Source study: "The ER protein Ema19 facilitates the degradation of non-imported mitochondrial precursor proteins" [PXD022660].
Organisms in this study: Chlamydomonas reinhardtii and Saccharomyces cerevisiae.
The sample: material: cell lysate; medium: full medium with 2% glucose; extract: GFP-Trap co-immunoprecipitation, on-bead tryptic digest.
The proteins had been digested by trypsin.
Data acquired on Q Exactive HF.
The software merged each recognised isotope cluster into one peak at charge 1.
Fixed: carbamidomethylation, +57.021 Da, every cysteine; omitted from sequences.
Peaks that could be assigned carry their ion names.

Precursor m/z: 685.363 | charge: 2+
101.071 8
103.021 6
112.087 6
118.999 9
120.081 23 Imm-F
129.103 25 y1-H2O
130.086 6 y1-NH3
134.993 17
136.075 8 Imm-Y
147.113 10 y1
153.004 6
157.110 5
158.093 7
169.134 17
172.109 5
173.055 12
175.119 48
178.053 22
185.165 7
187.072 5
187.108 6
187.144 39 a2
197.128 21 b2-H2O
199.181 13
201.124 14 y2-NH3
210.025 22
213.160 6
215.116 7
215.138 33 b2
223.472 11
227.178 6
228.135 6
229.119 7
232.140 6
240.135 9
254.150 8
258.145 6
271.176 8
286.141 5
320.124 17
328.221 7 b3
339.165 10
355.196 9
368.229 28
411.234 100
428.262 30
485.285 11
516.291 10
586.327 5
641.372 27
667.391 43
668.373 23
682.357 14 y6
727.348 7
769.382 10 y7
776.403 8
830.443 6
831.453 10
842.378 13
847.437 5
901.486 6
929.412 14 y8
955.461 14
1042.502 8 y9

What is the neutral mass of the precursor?
1368.711 Da, obtained as 2 × (m/z − 1.00728).

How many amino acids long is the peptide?
It contains 12 residues.

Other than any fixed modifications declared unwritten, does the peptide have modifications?
No, none.

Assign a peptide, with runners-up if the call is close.
TIILCSPGFYAK (almost certain)